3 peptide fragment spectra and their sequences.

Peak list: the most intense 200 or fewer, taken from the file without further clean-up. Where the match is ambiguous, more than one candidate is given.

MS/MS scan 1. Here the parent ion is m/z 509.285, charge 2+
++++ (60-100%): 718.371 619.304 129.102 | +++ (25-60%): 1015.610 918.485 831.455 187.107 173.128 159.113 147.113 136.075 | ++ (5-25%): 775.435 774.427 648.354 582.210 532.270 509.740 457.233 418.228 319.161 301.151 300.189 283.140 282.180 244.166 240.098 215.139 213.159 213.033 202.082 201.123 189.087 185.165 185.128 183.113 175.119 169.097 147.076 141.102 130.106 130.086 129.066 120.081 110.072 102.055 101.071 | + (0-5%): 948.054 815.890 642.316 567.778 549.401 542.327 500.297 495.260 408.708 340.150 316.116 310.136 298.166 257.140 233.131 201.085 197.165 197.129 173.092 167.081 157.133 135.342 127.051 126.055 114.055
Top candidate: VSIVSNVGDK (prob. 90%)
Explained intensity: 66%
Source protein: Neuronal growth regulator 1 (negr1, A0A8M3B3I9)
Neutral mass: 1016.555 Da
Ion assignments:
  129.102 y1-H2O
  130.086 y1-NH3
  130.106 y1-H2O M+1
  147.113 y1
  159.113 a2
  169.097 b2-H2O
  173.128 internal SI-CO
  183.113 internal SI-H2O
  185.165 internal IV-CO
  187.107 b2
  201.123 internal SI
  202.082 internal SN
  213.159 internal IV
  282.180 b3-H2O
  300.189 b3
  301.151 y3-H2O
  319.161 y3
  418.228 y4
  532.270 y5
  619.304 y6
  718.371 y7
  831.455 y8
  918.485 y9

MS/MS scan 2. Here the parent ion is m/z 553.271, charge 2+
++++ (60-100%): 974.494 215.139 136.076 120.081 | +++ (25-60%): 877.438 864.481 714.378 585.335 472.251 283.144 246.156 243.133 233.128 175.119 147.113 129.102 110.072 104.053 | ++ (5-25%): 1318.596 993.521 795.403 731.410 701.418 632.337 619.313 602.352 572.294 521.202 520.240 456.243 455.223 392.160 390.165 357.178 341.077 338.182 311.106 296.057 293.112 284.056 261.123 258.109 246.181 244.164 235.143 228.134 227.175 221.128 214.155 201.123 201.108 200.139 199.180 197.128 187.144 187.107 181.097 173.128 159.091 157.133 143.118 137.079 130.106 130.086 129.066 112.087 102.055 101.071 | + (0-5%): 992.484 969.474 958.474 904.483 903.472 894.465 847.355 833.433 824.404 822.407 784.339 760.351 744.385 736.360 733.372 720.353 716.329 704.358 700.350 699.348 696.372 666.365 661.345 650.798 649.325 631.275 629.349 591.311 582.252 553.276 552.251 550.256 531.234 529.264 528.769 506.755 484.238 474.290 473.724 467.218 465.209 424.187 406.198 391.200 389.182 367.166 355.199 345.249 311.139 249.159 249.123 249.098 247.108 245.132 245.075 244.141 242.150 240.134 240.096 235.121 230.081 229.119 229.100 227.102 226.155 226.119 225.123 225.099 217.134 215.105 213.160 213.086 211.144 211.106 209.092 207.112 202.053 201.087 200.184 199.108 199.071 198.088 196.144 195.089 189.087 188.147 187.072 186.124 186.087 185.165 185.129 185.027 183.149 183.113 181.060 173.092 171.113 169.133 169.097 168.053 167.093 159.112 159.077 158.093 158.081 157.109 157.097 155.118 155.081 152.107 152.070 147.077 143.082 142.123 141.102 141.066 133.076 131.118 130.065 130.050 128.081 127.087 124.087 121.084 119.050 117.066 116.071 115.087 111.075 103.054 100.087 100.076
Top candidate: MPYEIPEAR (prob. 99%)
Explained intensity: 32%
Source protein: Titin isoform X1 (ttn.2, A0AC58GHF7)
Neutral mass: 1104.527 Da
Ion assignments:
  102.055 Imm-E
  104.053 Imm-M
  112.087 Imm-R-NH3
  136.076 Imm-Y
  137.079 Imm-Y M+1
  157.109 y1-H2O
  158.093 y1-NH3
  175.119 y1
  201.108 a2
  229.100 b2
  246.156 y2
  390.165 internal PYE
  392.160 b3
  406.198 internal YEI
  455.223 y4-NH3
  472.251 y4
  521.202 b4
  585.335 y5
  696.372 y6-H2O
  714.378 y6
  877.438 y7
  974.494 y8

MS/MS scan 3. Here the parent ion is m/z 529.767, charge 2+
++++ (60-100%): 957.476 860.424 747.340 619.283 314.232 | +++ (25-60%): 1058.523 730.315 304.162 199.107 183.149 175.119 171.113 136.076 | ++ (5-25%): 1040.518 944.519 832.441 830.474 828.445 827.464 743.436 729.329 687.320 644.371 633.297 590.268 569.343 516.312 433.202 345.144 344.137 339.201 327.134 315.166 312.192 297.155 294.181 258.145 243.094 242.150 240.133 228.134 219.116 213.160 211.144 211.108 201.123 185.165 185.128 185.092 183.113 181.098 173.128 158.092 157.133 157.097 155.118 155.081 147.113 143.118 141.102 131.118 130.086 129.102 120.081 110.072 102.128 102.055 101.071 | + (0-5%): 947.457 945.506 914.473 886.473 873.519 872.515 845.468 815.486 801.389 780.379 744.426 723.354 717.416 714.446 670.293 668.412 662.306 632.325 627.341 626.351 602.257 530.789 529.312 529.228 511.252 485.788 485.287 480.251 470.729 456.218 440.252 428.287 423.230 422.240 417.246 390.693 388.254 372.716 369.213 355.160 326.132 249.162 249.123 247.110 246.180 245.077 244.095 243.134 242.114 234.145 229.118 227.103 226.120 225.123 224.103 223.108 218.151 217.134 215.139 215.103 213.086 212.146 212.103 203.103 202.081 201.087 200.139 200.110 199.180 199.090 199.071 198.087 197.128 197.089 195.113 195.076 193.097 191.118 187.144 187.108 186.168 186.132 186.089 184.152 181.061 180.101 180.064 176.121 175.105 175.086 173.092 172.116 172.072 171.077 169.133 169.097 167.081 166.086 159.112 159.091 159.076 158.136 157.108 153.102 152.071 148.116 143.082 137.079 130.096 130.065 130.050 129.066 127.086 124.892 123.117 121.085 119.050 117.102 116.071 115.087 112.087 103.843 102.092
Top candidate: TPIQWEER (prob. 99%)
Explained intensity: 47%
Source protein: Isocitrate dehydrogenase [NAD] subunit, mitochondrial (idh3a, Q6NV33)
Neutral mass: 1057.519 Da
Ion assignments:
  101.071 Imm-Q
  102.055 Imm-E
  112.087 Imm-R-NH3
  157.108 y1-H2O
  158.092 y1-NH3
  159.091 Imm-W
  171.113 a2
  172.116 a2 M+1
  175.119 y1
  176.121 y1 M+1
  181.098 b2-H2O
  183.149 internal PI-CO
  184.152 internal PI-CO M+1
  199.107 b2
  200.110 b2 M+1
  211.144 internal PI
  212.146 internal PI M+1
  242.150 internal IQ
  294.181 b3-H2O
  304.162 y2
  312.192 b3
  339.201 internal PIQ
  422.240 b4-H2O
  433.202 y3
  440.252 b4
  470.729 y7-NH3++
  602.257 y4-NH3
  619.283 y4
  729.329 y5-H2O
  730.315 y5-NH3
  747.340 y5
  860.424 y6
  957.476 y7
  1058.523 precursor

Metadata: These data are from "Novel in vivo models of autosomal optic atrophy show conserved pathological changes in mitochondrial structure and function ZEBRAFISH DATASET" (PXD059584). The sample was sourced from Danio rerio. The protein sample was treated with trypsin for digestion. Instrument of acquisition: Q Exactive. The software merged each recognised isotope cluster into one peak at charge 1.